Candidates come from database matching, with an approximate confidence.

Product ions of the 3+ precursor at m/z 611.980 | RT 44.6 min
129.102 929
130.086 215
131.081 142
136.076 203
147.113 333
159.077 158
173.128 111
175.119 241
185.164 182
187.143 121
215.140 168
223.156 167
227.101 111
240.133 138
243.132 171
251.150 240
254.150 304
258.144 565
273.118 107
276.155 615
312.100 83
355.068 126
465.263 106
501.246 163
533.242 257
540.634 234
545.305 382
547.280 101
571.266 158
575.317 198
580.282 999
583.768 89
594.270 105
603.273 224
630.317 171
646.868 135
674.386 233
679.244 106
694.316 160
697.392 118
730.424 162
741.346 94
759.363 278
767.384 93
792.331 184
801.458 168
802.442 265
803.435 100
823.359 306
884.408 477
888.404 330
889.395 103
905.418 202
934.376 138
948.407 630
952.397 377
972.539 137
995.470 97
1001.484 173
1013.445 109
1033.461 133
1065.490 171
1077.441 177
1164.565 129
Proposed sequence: C(pyrocam)APETHLIQAGKGEALR (40%)
Observed mass: 1832.918 Da
Marked peaks:
* 175.119 = y1
* 312.100 = b3
* 465.263 = y9++
* 540.634 = y15+++
* 545.305 = y5
* 646.868 = y12++
* 679.244 = b6
* 697.392 = y13++
* 730.424 = y7
* 792.331 = b7
* 801.458 = y8
* 905.418 = b8
* 1033.461 = b9

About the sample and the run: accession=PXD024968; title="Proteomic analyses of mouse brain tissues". Taxonomy: Mus musculus. Peptides were generated by digestion with trypsin. The measurements used Q Exactive HF as the mass spectrometer and HCD for fragmentation.